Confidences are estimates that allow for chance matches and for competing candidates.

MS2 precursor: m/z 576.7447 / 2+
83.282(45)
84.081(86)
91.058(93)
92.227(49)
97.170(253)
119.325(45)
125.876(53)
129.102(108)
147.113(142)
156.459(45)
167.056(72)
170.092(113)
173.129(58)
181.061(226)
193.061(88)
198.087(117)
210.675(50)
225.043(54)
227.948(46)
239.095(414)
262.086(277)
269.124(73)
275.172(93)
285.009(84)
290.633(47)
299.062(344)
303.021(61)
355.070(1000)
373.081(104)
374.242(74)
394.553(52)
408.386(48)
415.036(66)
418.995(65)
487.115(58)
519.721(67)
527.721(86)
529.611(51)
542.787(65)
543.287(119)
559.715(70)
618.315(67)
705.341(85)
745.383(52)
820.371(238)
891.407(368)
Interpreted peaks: 147.113 (y1) | 275.172 (y2) | 374.242 (y3) | 618.315 (y5) | 705.341 (y6) | 820.371 (y7) | 891.407 (y8) | 519.721 (y9(2+)) | 262.086 (b2) | 129.102 (y1-H2O) | 198.087 (b2-CH4SO) | 269.124 (b3-CH4SO) | 84.081 (immonium K-NH3)
ID: NM[+15.9949]ADSDEVQK (prob. 99%)
Calculated mass: 1151.4765 Da; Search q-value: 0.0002; From protein: Nuclear pore membrane glycoprotein 210 (Gp210, A1Z6H7); Taxon: Drosophila melanogaster; Order not fixed by the main ion series: D6-E7

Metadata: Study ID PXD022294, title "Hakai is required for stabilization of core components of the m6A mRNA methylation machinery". The analysed material came from Drosophila melanogaster. Sample conditions: strain: S2R+; material: cells; genotype: control knockdown (lacZ dsRNA). Cleavage enzyme: trypsin. MS instrument: Q Exactive Plus | fragmentation: HCD.